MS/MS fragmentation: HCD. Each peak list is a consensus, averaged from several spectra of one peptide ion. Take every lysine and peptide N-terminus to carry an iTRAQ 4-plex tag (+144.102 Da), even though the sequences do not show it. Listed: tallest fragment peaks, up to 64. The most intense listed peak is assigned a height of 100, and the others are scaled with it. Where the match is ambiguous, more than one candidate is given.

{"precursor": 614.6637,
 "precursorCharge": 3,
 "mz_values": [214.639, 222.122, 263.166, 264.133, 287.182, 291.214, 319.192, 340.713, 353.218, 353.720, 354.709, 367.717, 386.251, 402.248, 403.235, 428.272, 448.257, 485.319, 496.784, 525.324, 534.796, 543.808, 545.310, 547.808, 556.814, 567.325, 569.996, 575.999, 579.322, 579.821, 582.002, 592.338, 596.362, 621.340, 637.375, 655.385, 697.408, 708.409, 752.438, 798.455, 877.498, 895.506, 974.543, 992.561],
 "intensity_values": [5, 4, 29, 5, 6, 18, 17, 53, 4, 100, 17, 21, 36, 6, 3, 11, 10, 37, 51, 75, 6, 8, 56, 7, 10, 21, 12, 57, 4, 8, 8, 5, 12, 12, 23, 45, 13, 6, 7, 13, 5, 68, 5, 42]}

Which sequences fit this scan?
AAVVTS(+79.97)PPPTTAPHK (good, 95%)

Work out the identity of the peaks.
525.324: y(3)
895.506: y(7)
545.310: y(9) 2+
496.784: y(8) 2+
655.385: b(6)-H3PO4
992.561: y(8)
485.319: b(4)
386.251: b(3)
263.166: y(3) 2+
291.214: y(1)
697.408: y(5)
798.455: y(6)
596.362: y(4)
428.272: y(2)
448.257: y(7) 2+
579.821: y(10)-H3PO4 2+
582.002: p-H3PO4 3+
752.438: b(7)-H3PO4
287.182: b(2)
877.498: y(7)-H2O
214.639: y(2) 2+
974.543: y(8)-H2O

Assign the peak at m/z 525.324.
The ion at m/z 525.324 is y(3), corresponding to the last 3 residues (PHK), charge 1+.

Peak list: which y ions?
y1, y2, y3, y4, y5, y6, y7, y8 and y9.

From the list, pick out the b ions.
b2, b3 and b4.